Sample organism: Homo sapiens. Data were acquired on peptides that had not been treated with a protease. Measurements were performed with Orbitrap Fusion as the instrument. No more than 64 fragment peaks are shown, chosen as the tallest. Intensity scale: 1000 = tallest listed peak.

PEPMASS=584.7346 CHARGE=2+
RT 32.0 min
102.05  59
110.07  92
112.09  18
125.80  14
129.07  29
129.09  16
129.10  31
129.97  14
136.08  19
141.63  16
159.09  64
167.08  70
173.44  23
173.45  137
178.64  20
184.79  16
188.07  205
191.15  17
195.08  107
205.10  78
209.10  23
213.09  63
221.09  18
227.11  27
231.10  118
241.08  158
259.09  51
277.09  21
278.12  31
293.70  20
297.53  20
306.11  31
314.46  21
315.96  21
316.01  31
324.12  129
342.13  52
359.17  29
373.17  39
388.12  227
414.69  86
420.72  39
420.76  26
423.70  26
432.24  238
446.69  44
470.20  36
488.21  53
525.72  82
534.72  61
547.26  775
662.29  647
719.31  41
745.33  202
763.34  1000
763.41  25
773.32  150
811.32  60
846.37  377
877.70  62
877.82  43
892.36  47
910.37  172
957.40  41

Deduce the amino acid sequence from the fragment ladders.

From precursor m/z 584.7346 and charge 2+, the neutral mass comes to 1167.455 Da.

For the y series, read from the C-terminus and start from water plus a proton (19.018):
y1 205.10: +186.08 = W
y3 432.24: +227.14 = a gap (could be A + R, or L/I + N, or Q + V, in either order)
y4 547.26: +115.02 = D
y5 662.29: +115.03 = D
y6 763.34: +101.05 = T
y7 910.37: +147.03 = M(+15.99)
Subtract the last y ion from the whole peptide (MH+): 258.09 = perhaps E + E

Putting the steps together: (258.09 Da)M[Oxidation]TDD(227.14 Da)W. This is not a full sequence.

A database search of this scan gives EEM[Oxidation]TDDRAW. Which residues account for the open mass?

Gap 258.09 -> EE (258.085)
Gap 227.14 -> RA (227.138)
Total: 1167.450 Da calculated, 1167.455 Da from the precursor.

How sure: very high, 99%
Annotated peaks: 102.05 = a1, 112.09 = Imm-R-NH3, 159.09 = Imm-W, 205.10 = y1, 231.10 = a2, 241.08 = b2-H2O, 259.09 = b2, 277.09 = internal-EM[Oxidation], 342.13 = b3-CH4SO, 373.17 = y6-H2O++, 388.12 = b3-H2O, 432.24 = y3, 446.69 = y7-H2O++, 488.21 = internal-TDDR, 547.26 = y4, 662.29 = y5, 745.33 = y6-H2O, 763.34 = y6, 846.37 = y7-CH4SO, 892.36 = y7-H2O, 910.37 = y7